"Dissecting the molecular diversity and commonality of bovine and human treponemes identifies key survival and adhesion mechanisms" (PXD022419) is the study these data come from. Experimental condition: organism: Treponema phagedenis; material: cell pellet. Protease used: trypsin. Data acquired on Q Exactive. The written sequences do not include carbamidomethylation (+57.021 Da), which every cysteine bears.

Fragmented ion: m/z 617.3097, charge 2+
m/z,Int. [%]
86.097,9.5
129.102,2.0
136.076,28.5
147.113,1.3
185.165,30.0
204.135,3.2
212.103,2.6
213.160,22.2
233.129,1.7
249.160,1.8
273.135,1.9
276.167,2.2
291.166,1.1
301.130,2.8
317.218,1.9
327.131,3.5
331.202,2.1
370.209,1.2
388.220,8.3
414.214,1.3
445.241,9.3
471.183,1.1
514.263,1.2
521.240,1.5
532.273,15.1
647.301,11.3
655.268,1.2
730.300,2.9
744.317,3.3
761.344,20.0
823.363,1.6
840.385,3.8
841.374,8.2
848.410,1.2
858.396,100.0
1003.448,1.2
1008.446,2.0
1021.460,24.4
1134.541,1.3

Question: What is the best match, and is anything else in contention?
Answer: VLYPNDSGPSGK
Est. probability: 0.99

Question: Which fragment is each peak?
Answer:
86.097,Imm-L/I
129.102,y1-H2O
136.076,Imm-Y
147.113,y1
185.165,a2
204.135,y2
212.103,int PN
213.160,b2
291.166,y3
327.131,int PND
370.209,y4-H2O
388.220,y4
445.241,y5
471.183,int PNDSG
514.263,y6-H2O
532.273,y6
647.301,y7
744.317,y8-NH3
761.344,y8
840.385,y9-H2O
841.374,y9-NH3
858.396,y9
1003.448,y10-H2O
1021.460,y10
1134.541,y11